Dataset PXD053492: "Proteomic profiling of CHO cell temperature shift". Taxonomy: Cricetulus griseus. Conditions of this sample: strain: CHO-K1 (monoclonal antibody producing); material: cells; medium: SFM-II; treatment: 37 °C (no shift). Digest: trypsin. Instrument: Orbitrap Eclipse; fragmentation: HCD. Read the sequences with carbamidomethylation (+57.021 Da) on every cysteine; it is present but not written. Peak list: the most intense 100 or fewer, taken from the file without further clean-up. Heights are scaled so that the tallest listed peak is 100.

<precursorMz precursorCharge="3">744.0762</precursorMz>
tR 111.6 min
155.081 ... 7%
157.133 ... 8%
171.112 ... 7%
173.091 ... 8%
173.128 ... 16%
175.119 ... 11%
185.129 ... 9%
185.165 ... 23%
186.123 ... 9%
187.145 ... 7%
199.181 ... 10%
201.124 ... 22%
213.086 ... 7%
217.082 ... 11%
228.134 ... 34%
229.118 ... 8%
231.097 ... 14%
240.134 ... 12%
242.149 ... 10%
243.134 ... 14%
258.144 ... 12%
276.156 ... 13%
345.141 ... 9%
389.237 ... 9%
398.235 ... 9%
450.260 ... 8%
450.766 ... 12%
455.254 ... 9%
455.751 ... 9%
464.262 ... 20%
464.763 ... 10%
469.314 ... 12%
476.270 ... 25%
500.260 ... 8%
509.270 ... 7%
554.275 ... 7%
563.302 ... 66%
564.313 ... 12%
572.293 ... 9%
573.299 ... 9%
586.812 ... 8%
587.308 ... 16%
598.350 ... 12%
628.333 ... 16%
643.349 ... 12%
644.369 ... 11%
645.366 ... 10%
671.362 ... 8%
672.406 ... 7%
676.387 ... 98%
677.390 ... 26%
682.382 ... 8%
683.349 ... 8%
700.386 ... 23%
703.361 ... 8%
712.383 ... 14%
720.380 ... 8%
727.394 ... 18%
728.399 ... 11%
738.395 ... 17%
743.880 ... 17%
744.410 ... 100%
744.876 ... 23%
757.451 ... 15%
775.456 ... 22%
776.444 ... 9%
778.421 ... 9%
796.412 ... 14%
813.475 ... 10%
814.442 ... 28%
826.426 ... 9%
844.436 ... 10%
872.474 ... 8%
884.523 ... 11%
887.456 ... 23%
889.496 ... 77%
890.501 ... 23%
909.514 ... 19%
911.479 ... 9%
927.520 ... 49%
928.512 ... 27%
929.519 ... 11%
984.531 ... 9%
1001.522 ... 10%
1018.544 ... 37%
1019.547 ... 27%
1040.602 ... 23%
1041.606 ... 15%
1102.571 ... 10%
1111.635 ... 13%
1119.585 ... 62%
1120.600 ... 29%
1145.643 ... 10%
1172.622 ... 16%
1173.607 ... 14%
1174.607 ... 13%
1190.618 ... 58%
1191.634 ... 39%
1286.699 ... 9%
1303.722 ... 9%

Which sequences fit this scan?
- VQKLEESLLATENVISSLEK - 0.99

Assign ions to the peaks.
276.16 y(2) +EK
389.24 y(3) +L
476.27 y(4) +S
563.30 y(5) +S
676.39 y(6) +I
775.46 y(7) +V
889.50 y(8) +N
1018.54 y(9) +E
1119.59 y(10) +T
1190.62 y(11) +A
1303.72 y(12) +L
228.13 b(2) +VQ
469.31 b(4) +KL
598.35 b(5) +E
727.39 b(6) +E
814.44 b(7) +S
927.52 b(8) +L
464.26 b(8)(2+)
1040.60 b(9) +L
1111.64 b(10) +A
671.36 b(12)(2+) +TE
258.14 y(2)-H2O
757.45 y(7)-H2O
872.47 y(8)-NH3
1001.52 y(9)-NH3
1102.57 y(10)-NH3
1172.62 y(11)-H2O
1173.61 y(11)-NH3
586.81 y(11)-H2O(2+)
587.31 y(11)-NH3(2+)
1286.70 y(12)-NH3
643.35 y(12)-H2O(2+)
700.39 y(13)-NH3(2+)
796.41 b(7)-H2O
909.51 b(8)-H2O
455.25 b(8)-H2O(2+)
738.40 p-NH3(3+)
155.08 internal-AT-H2O
157.13 internal-LA-CO
173.09 internal-AT
173.13 internal-SL-CO
185.13 internal-LA
201.12 internal-SL
213.09 internal-TE-H2O
217.08 internal-ES
231.10 internal-TE
243.13 internal-LE
345.14 internal-TEN
455.75 b(8)-H2O(2+) iso1
464.76 b(8)(2+) iso1
677.39 y(6) iso1
728.40 b(6) iso1
890.50 y(8) iso1
1019.55 y(9) iso1
1041.61 b(9) iso1
1174.61 y(11)-NH3 iso1

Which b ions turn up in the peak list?
b2, b4, b5, b6, b7, b8, b9, b10 and b12.

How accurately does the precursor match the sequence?
The mass error is -1.6 ppm, as the calculated m/z is 744.0774.

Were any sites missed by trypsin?
The count is 1, after K3.